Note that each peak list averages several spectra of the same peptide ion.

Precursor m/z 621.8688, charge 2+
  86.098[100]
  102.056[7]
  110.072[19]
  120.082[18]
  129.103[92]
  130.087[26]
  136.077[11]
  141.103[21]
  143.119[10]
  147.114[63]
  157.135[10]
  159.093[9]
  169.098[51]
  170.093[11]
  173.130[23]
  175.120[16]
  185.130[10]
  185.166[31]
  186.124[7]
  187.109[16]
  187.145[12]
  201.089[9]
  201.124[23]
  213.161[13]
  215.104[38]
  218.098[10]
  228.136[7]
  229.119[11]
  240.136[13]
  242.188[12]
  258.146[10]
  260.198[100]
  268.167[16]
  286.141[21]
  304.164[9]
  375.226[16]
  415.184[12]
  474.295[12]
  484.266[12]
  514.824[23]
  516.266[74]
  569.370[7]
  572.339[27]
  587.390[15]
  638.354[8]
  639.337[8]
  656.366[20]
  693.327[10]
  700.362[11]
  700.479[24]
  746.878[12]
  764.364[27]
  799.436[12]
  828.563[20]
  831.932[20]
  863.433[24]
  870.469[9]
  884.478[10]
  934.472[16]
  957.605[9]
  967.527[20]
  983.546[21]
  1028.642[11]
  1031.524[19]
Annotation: 147.114 [y1], 260.198 [y2], 375.226 [y3], 474.295 [y4], 828.563 [y7], 957.605 [y8], 1028.642 [y9], 514.824 [y9 2+], 572.339 [y10 2+], 215.104 [b2], 286.141 [b3], 415.184 [b4], 656.366 [b6], 983.546 [b9], 129.103 [y1-H2O], 130.087 [y1-NH3], 242.188 [y2-H2O], 569.370 [y5-H2O], 638.354 [b6-H2O], 639.337 [b6-NH3], 187.109 [a2], 258.146 [a3], 185.166 [LV-CO internal], 201.089 [AE internal], 201.124 [DL-CO internal], 213.161 [LV internal], 229.119 [DL internal], 86.098 [imm(L/I)], 102.056 [imm(E)]
Candidate: VDAEKLLVDLK [0.99]
Formula: C56H99N13O18; Monoisotopic mass: 1241.7231 Da; Matched intensity: 56%; Source protein: Periplasmic chaperone PpiD (ppiD, P0ADY1); Species: Escherichia coli

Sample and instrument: The origin of the sample is Escherichia coli. Frag. method: HCD.